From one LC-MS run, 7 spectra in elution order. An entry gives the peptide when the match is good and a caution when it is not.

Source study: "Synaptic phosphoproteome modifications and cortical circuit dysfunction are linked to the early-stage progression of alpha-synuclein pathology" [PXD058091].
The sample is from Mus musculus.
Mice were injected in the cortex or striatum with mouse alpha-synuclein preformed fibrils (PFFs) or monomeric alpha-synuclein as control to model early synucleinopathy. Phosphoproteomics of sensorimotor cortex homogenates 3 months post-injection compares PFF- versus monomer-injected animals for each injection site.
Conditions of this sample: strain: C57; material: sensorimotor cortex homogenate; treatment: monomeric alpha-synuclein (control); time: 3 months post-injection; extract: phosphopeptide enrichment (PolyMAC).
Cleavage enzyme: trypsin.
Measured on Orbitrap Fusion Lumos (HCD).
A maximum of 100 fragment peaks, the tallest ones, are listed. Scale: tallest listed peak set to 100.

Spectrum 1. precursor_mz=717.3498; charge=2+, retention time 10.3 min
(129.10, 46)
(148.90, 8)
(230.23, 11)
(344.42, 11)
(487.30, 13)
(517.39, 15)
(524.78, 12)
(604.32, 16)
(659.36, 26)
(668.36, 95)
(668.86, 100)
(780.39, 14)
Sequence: KSEVQAHS(ph)PSRK (0.80); KS(ph)EVQAHSPSRK (0.05)
Localization is not certain.
Peak annotations under the best match:
precursor-H3PO4++ isotope 668.86
precursor-H3PO4++ 668.36
y1-H2O 129.10
y11-H3PO4++ 604.32
b7 780.39
y4 487.30

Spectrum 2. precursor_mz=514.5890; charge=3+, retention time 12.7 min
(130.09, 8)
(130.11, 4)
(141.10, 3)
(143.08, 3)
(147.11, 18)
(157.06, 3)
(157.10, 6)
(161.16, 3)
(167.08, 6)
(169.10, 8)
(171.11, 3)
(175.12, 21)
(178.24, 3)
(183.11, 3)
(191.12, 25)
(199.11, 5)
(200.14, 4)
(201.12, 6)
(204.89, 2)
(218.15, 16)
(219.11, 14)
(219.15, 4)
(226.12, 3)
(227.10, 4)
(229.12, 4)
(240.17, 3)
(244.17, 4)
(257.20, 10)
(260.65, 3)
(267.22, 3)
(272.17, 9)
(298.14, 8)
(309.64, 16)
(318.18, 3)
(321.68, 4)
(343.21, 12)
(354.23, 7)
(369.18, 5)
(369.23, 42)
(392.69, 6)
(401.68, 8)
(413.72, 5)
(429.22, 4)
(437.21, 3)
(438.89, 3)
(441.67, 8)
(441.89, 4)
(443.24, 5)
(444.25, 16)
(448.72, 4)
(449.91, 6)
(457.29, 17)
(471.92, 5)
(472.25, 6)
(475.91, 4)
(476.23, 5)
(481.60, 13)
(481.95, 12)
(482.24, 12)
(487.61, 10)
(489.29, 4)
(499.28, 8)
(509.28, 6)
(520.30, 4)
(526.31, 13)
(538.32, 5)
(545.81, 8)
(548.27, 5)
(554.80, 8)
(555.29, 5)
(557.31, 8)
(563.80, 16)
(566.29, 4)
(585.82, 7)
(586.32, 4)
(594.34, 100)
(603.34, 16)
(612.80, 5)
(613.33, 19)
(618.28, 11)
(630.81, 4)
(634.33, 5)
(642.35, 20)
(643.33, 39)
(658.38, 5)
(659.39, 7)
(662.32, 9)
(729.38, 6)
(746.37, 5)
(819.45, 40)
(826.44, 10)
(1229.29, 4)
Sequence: AFVESQQKS(ph)PGKR (0.90); AFVES(ph)QQKSPGKR (0.05)
Localization is not certain.
Error: +3.4 ppm
Peak annotations under the best match:
a2 191.12
y1 175.12
y11-H3PO4++ 613.33
y4 457.29
y10-H3PO4++ 563.80
b2 219.11
y5-H3PO4 526.31
y3-NH3 343.21
b6 662.32
y9-H3PO4++ 499.28
y10++ 612.80
y9++ 548.27
a6 634.33
b4-H2O 429.22
y11+++ 441.89
b3 318.18

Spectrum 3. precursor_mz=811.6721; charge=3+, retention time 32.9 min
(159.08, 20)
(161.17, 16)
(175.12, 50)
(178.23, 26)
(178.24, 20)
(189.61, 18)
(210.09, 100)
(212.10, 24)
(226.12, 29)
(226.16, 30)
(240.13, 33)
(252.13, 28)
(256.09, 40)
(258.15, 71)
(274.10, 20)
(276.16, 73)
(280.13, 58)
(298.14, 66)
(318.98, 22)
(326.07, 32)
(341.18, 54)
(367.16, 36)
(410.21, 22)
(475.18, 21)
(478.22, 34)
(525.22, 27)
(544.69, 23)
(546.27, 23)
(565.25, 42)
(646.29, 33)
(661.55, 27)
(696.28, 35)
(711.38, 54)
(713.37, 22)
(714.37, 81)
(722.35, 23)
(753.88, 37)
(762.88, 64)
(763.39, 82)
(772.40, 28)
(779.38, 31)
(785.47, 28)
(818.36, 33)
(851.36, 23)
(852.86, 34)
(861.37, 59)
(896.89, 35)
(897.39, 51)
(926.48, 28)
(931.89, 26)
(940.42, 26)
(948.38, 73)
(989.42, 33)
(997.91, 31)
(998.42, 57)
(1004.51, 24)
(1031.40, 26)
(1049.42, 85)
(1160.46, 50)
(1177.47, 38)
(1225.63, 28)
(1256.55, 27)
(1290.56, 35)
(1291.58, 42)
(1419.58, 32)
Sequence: ASS(ph)IDSASNTELQTHDMSSDEK (0.80); AS(ph)SIDSASNTELQTHDMSSDEK (0.10)
Localization is not certain.
Peak annotations under the best match:
y9 1049.42
y8 948.38
y2 276.16
y2-H2O 258.15
y15++ 861.37
y18++ isotope 998.42
b4-H3PO4 341.18
y16++ isotope 897.39
y10-NH3 1160.46
y5 565.25
y10 1177.47
y6 696.28
y11 1290.56
y16++ 896.89
y4 478.22
y15-NH3++ 852.86
y18-NH3++ 989.42
b3 326.07
y12 1419.58
y18++ 997.91
y17++ 940.42
y9-H2O 1031.40
y17-NH3++ 931.89
b2 159.08

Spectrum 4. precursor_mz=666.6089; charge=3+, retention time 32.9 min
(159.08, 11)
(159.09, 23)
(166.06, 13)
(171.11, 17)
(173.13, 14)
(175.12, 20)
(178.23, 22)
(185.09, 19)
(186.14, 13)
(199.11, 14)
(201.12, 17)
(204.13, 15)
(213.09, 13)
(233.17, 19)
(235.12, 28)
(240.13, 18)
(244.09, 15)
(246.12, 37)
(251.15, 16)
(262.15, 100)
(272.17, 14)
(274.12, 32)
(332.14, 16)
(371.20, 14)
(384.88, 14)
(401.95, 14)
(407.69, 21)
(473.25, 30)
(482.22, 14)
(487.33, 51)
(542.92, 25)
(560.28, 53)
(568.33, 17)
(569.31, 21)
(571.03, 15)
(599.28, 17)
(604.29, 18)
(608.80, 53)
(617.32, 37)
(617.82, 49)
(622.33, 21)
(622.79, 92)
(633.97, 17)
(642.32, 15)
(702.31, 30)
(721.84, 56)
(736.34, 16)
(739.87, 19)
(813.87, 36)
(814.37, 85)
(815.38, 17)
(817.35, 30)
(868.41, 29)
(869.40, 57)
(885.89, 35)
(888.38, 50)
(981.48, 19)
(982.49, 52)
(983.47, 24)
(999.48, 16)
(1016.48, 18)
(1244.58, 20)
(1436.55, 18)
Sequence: SWS(ph)DPTPMKADTSHDSR (0.95)
Error: +3.1 ppm
Peak annotations:
y2 262.15
y11++ 622.79
y13++ 721.84
y8 888.38
a2 246.12
y15-H3PO4++ 813.87
b2 274.12
y6 702.31
y7 817.35
immonium W 159.09
y1 175.12
y11 1244.58
y9 1016.48

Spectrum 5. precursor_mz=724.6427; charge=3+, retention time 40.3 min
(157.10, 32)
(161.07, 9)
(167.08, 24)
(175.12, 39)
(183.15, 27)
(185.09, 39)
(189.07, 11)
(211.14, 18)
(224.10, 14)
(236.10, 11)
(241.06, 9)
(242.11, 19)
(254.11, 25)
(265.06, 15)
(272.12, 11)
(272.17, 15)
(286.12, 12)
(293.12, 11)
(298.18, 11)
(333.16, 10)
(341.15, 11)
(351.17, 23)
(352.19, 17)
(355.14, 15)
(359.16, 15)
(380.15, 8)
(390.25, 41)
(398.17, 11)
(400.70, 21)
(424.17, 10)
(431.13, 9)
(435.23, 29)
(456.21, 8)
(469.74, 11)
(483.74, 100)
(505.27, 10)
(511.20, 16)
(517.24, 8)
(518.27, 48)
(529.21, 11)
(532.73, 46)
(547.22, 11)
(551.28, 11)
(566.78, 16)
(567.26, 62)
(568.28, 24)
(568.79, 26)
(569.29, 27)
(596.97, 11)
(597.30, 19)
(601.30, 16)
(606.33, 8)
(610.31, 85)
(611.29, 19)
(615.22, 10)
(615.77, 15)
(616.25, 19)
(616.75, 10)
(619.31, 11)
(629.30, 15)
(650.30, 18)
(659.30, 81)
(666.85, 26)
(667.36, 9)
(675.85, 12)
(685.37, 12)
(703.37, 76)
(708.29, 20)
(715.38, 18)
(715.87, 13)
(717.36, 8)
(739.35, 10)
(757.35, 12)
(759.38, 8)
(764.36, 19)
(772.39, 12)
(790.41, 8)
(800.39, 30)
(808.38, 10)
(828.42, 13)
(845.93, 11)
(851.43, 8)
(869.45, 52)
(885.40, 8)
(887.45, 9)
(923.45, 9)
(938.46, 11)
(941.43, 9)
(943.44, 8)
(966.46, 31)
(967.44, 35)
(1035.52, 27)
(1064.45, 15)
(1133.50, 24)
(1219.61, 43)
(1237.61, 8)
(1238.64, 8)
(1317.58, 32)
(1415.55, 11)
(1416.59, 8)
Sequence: MGPSSSPIPSPS(ph)PS(ph)PTDSKR (0.98)
Error: +2.6 ppm
Peak annotations:
y12-H3PO4++ 659.30
y6 703.37
y10-H3PO4++ 567.26
y8-H3PO4 869.45
y3 390.25
y1 175.12
y8 967.44
y12-H3PO4 1317.58
y8-H3PO4++ 435.23
internal PSSSPI 569.29
internal PSS-H2O 254.11
y10-H3PO4 1133.50
y12++ 708.29
y14-H3PO4++ 764.36
internal GPS 242.11
y6++ 352.19
b4-H2O 355.14
internal PSSS 359.16
internal GPS-H2O 224.10
b8 757.35
b3 286.12
y6-H2O 685.37
y7-H3PO4 772.39
b6 547.22
y12 1415.55
b6-H2O 529.21
b2 189.07
internal PSS 272.12
internal SPI 298.18
y4 505.27
b8-H2O 739.35
b10 941.43
a2 161.07
y18-H3PO4++ 943.44
y5 606.33
internal PSSSP 456.21

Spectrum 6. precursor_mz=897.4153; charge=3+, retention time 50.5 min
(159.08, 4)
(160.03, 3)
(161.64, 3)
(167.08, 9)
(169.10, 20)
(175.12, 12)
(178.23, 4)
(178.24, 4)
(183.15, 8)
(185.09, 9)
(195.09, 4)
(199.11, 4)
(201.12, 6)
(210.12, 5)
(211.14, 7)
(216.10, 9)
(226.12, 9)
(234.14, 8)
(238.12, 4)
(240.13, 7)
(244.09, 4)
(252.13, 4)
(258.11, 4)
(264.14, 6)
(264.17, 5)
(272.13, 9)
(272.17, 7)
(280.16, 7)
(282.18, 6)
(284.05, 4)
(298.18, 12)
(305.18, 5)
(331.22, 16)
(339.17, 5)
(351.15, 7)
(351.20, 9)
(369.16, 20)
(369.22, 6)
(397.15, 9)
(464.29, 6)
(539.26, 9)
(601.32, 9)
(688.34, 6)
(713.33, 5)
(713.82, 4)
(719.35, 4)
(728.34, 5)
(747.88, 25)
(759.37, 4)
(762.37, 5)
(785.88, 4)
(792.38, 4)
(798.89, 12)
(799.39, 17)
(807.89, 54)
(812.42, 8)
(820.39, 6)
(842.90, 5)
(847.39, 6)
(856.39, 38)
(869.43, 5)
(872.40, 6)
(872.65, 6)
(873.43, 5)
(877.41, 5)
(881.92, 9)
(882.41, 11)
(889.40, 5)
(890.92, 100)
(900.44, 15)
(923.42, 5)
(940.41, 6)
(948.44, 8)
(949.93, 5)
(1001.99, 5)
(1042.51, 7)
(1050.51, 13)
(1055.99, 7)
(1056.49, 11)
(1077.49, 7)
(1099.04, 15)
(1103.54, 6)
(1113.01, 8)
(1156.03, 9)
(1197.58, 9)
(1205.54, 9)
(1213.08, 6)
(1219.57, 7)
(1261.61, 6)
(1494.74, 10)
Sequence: APISLSQDPS(ph)PPLNGSTTSC(cam)GPDRR (0.90)
Error: +2.7 ppm
Peak annotations:
y17-H3PO4++ 890.92
y15++ 807.89
b2 169.10
y15-NH3++ 799.39
y2 331.22
y1 175.12
internal PIS 298.18
y15-H2O++ 798.89
y20-H3PO4++ isotope 1056.49
y22-H3PO4++ 1156.03
b4-H2O 351.20
y8 948.44
b8 812.42
y20-H3PO4++ 1055.99
internal PIS-H2O 280.16
b3 282.18
y7 847.39
b5-H2O 464.29
b4 369.22
b3-H2O 264.17
y14++ 759.37

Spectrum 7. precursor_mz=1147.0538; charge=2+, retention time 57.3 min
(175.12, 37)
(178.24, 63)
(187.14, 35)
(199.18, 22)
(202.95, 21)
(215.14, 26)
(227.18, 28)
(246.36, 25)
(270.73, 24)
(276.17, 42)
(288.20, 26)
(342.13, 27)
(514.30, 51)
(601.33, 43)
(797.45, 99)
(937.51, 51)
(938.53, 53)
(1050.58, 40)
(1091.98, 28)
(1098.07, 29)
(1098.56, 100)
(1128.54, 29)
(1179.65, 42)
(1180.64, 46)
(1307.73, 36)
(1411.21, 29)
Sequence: TLSDVEDQKELAS(ph)PVSPELR (0.99)
Error: +1.9 ppm
Peak annotations:
y7 797.45
y4 514.30
y9-H3PO4 937.51
y5 601.33
y1 175.12
y12-H3PO4 1307.73
a2 187.14
precursor-H3PO4++ 1098.07
y2 288.20
b2 215.14